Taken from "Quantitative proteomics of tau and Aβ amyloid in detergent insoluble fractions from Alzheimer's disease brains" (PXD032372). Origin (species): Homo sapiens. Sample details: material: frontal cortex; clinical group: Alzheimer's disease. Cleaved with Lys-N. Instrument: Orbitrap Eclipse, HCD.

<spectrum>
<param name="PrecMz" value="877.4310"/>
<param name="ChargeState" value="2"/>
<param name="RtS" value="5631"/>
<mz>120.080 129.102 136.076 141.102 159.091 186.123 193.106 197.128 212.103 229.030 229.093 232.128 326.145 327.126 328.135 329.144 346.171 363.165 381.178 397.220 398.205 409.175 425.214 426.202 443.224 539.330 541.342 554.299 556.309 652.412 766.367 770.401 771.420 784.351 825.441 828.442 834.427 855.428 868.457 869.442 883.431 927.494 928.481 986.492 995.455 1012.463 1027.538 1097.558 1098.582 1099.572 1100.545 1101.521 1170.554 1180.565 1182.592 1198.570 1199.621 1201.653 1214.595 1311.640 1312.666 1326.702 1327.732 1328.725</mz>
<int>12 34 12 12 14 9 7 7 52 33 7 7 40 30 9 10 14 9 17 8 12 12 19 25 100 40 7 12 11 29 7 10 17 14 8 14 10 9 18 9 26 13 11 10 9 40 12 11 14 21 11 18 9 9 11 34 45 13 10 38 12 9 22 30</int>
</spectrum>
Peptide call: [+57.0215]-KNSSYFVEWIPNNV (50%) or K[+57.0215]NSSYFVEWIPNNV (30%)
Measured neutral mass: 1752.847 Da
Ion assignments under the best match: 443.224 = y4; 1012.463 = b8; 326.145 = int(PNN); 1311.640 = b10; 883.431 = b7; 426.202 = y4-17; 1099.572 = y9-18; 425.214 = y4-18; 346.171 = y3; 159.091 = W immonium; 784.351 = b6; 120.080 = F immonium; 136.076 = Y immonium; 556.309 = y5; 1100.545 = y9-17; 329.144 = y3-17; 186.123 = b1; 995.455 = b8-17; 397.220 = int(WIP); 232.128 = y2